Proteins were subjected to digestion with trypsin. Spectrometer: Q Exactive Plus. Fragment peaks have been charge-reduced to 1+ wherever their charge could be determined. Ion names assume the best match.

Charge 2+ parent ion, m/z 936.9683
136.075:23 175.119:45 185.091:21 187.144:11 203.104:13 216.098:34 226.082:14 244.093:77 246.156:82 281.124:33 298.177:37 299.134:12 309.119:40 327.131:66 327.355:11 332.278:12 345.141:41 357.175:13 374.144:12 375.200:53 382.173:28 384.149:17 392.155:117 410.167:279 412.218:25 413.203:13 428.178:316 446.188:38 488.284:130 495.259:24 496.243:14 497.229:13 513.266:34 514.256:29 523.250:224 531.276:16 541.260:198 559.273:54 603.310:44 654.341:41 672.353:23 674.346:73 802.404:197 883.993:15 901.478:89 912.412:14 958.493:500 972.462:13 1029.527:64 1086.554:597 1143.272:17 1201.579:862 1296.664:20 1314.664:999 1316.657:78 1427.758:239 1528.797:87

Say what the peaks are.
y(1) +R 175.119
y(2) +A 246.156
y(3) +E 375.200
y(4) +I 488.284
y(5) +D 603.310
y(6) +A 674.346
y(7) +Q 802.404
y(8) +V 901.478
y(9) +G 958.493
y(10) +A 1029.527
y(11) +G 1086.554
y(12) +D 1201.579
y(13) +I 1314.664
y(14) +I 1427.758
y(15) +T 1528.797
b(2) +EN 244.093
b(3) +T 345.141
b(4) +T 446.188
b(5) +I 559.273
b(6) +I 672.353
b(10) 972.462
y(13)-H2O 1296.664
b(2)-H2O 226.082
b(3)-H2O 327.131
b(4)-H2O 428.178
b(5)-H2O 541.260
b(6)-H2O 654.341
a(2) 216.098
a(5) 531.276
internal TT-H2O 185.091
internal TT 203.104
internal IDGA 357.175

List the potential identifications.
ENTTIIDGAGVQADIEAR, probability 0.99

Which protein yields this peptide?
Chaperonin GroEL (groEL, P30718), residues 328 to 345.

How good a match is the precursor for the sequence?
theoretical_mz=936.9685; error=-0.2 ppm.

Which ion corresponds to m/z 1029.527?
m/z 1029.527 is assigned as y(10), that is, the last 10 residues (AGVQADIEAR), charge 1+.